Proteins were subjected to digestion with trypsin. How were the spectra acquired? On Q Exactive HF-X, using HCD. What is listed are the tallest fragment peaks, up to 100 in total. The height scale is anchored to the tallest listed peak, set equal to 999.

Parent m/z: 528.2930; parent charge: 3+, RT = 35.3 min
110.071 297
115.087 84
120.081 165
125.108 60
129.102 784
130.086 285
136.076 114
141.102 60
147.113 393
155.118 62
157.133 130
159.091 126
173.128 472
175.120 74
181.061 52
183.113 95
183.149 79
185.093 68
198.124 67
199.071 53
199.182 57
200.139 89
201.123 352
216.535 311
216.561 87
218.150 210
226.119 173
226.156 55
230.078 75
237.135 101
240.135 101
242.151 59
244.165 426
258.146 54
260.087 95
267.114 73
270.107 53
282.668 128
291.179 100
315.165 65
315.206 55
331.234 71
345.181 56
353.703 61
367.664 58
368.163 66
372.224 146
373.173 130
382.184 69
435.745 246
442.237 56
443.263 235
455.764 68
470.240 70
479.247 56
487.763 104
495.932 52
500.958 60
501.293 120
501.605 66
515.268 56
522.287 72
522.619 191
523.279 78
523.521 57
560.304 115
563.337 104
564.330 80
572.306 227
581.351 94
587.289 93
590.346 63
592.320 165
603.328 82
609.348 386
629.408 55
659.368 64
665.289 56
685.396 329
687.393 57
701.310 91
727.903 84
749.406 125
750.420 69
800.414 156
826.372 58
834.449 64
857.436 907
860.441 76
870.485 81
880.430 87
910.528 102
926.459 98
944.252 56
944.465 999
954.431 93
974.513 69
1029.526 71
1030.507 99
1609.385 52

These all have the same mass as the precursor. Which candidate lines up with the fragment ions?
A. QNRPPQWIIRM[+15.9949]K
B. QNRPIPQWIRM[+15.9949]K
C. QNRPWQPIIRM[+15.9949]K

B, QNRPIPQWIRM[+15.9949]K. Per candidate, the matched b and y ions number 3 for A, 9 for B and 3 for C.

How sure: secure, 99%
Labelled peaks:
129.102: y1-H2O
147.113: y1
609.348: b5
130.086: y1-NH3
522.619: parent-NH3 3+
592.320: b5-NH3
159.091: immonium W
749.406: y5
563.337: y4
487.763: y7 2+
581.351: a5
727.903: y11 2+
860.441: y6-NH3
522.287: parent-H2O 3+
382.184: b3-NH3
974.513: y7
455.764: y7-CH4SO 2+
834.449: b7
353.703: b6 2+
479.247: y7-NH3 2+
Likely co-fragmented peptide: LSGDLEAGAPK/2 at m/z 529.28, with b2 201.123, y2 244.165, y4 372.224, y8 800.414, y9 857.436, y10 944.465